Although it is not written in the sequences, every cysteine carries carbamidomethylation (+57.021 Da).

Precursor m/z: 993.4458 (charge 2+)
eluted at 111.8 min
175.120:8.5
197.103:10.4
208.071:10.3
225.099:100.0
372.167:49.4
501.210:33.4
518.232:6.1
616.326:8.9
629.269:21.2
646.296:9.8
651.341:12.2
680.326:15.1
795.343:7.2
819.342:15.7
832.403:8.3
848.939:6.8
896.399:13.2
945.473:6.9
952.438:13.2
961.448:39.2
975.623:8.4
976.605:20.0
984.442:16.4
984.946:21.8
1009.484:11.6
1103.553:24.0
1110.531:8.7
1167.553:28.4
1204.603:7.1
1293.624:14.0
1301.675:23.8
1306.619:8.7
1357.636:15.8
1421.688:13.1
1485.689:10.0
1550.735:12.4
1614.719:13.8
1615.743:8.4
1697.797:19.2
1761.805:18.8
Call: SHFEQW[+3.9949]GTLTDCVVM[+15.9949]R (highly likely)
Modified residues: oxidation to kynurenine on W6 and oxidation on M15
Fragment assignments: y1+ 175.120, y5+ 680.326, y6+ 795.343, y7+ 896.399, y8+ 1009.484, y9+ 1110.531, y10+ 1167.553, y11+ 1357.636, y12+ 1485.689, y13+ 1614.719, y14+ 1761.805, b2+ 225.099, b3+ 372.167, b4+ 501.210, b5+ 629.269, b6+ 819.342, y5-CH4SO+ 616.326, y7-CH4SO+ 832.403, y10-CH4SO+ 1103.553, y11-CH4SO+ 1293.624, y12-CH4SO+ 1421.688, y13-CH4SO+ 1550.735, y14-CH4SO+ 1697.797, a2+ 197.103, parent-CH4SO++ 961.448, parent-H2O++ 984.442, parent-NH3++ 984.946

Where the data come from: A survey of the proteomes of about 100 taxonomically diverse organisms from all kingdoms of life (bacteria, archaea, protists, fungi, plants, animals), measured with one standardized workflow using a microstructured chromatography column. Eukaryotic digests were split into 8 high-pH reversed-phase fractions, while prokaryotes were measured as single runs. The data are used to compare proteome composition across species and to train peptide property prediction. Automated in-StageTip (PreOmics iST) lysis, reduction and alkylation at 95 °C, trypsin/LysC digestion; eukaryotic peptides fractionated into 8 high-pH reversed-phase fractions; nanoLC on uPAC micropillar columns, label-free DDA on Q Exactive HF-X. Sample details: organism: Gallus gallus; fraction: high-pH fraction 7. Proteolysis was carried out with trypsin. Fragmentation by HCD.